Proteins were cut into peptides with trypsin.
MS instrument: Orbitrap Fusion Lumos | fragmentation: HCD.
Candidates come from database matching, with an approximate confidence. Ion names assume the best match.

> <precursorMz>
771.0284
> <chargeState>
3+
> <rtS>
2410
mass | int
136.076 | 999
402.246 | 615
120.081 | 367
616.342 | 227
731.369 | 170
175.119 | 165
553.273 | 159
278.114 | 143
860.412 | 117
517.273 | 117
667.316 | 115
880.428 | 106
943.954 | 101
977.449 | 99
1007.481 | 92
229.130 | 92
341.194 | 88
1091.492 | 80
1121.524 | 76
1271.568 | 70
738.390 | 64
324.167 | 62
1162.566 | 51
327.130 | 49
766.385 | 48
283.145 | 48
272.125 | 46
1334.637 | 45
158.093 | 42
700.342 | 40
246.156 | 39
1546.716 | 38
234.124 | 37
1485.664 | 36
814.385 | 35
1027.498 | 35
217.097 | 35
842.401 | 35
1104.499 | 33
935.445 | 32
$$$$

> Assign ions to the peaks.
imm. F 120.081, imm. Y 136.076, y(1)-NH3 158.093, y(1) 175.119, y(2)-NH3 229.130, y(2) 246.156, int(VDG) 272.125, b(3) 278.114, int(PDN) 327.130, int(PSR) 341.194, y(4) 402.246, y(5) 517.273, int(PSRPD) 553.273, y(6) 616.342, int(PSRPDN) 667.316, y(7) 731.369, y(8)-H2O 842.401, y(8) 860.412, y(17)-NH3++ 935.445, y(17)++ 943.954, b(9) 977.449, y(9) 1007.481, b(10) 1091.492, y(10)-NH3 1104.499, y(10) 1121.524, y(12) 1334.637, y(14) 1546.716

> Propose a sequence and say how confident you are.
GGYFPSRPDNVNFEDVDGVAR (0.99)

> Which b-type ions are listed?
b3, b9 and b10.

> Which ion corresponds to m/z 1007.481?
The peak at m/z 1007.481 is the ion y(9), which here means the last 9 residues (FEDVDGVAR), charge 1+.

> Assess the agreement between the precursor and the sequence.
Error in ppm: -1.4 (calculated m/z 771.0295).

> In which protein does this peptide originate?
Tyrosinase copper-binding domain-containing protein (O3P69_015398, A0AAW0T4D3), residues 288 to 308; number of other genes with the same peptide: 2.